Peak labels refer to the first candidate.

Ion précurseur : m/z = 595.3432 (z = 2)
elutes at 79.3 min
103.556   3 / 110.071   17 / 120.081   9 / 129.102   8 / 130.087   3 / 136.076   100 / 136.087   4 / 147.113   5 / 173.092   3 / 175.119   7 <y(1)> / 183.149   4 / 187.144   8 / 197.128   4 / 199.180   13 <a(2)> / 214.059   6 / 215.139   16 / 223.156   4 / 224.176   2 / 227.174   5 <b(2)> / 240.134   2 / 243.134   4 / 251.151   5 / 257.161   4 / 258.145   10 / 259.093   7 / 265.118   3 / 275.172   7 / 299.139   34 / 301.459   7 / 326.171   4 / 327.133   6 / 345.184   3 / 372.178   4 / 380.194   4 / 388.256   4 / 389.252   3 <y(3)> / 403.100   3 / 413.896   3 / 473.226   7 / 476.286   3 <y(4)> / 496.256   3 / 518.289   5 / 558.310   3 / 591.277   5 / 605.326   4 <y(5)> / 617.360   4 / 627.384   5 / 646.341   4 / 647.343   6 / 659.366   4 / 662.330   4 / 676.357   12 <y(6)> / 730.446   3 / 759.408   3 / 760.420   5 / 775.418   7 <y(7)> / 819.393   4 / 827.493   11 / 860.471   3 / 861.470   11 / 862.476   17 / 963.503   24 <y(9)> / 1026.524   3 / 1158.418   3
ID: ILSTVAESITR (98%)
Mods: none | Chemical formula: C51H92N14O18 | Precursor neutral mass: 1188.672 Da | Order taken from the database: S3-T4, I9-T10

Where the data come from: Organism of origin: Sus scrofa domesticus. The proteins underwent trypsin digestion. The spectra come from Q Exactive HF, and fragmentation was by HCD.